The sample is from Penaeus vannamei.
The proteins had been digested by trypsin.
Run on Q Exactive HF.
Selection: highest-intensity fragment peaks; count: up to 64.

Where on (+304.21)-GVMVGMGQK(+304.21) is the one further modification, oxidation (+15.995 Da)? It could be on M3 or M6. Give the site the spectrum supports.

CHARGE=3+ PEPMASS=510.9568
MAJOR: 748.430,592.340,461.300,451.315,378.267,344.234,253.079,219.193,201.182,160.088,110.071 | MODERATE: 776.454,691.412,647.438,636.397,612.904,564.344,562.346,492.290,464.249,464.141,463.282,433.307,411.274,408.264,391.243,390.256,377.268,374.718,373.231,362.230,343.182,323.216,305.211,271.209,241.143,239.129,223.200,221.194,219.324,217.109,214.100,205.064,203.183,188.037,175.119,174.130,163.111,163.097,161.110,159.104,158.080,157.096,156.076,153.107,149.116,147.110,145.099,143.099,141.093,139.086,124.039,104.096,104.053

Judged by b3+ at 592.340, b4+ at 691.412 and b5+ at 748.430, the fit is to M6 and not to M3. Modification site M6, peptide (+304.21)-GVMVGM(+15.99)GQK(+304.21).

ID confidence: 0.99
Peak labels: [(104.05, "imm(M)"), (305.21, "tag ion"), (362.23, "b1+"), (433.31, "a2+"), (451.32, "y1+"), (461.30, "b2+"), (562.35, "y2-NH3+"), (564.34, "a3+"), (592.34, "b3+"), (636.40, "y3+"), (691.41, "b4+"), (748.43, "b5+"), (776.45, "y5-CH4SO+")]